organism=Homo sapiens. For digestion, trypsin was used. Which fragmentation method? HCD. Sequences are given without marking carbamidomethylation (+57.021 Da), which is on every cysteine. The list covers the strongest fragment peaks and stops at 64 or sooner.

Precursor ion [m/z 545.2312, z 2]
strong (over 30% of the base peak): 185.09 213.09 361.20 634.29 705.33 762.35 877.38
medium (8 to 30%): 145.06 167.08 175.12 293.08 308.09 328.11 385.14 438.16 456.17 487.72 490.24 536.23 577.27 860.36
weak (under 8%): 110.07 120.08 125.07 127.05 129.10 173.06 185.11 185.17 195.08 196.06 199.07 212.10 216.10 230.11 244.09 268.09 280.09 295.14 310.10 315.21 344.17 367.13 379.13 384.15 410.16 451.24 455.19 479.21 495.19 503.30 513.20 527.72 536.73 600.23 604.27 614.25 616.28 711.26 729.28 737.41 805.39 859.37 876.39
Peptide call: DPN[+0.9840]GAGSEWR
Match confidence: 0.99
Molecular formula: C45H64N14O18
Mass error: -4.1 ppm
Matched intensity: 83%
Bonds covered: 9 of 9
Source protein: Zinc finger protein 747 (ZNF747, Q9BV97)
Precursor neutral mass: 1088.448 Da
Residues the ladder does not order: none
Marked peaks: 634.29 [y5+], 185.09 [a2+], 877.38 [y8+], 361.20 [y2+], 762.35 [y7+], 705.33 [y6+], 213.09 [b2+], 456.17 [b5+], 175.12 [y1+], 328.11 [b3+], 577.27 [y4+], 385.14 [b4+], 145.06 [internal-GS], 490.24 [y3+], 487.72 [y9++], 536.23 [precursor-H2O++], 438.16 [b5-H2O+], 195.08 [b2-H2O+], 173.06 [internal-N[+0.9840]G], 310.10 [b3-H2O+], 616.28 [y5-H2O+], 244.09 [internal-N[+0.9840]GA], 513.20 [b6+], 711.26 [b8-H2O+], 495.19 [b6-H2O+], 859.37 [y8-H2O+], 536.73 [precursor-NH3++], 367.13 [b4-H2O+], 216.10 [internal-AGS], 127.05 [internal-GS-H2O]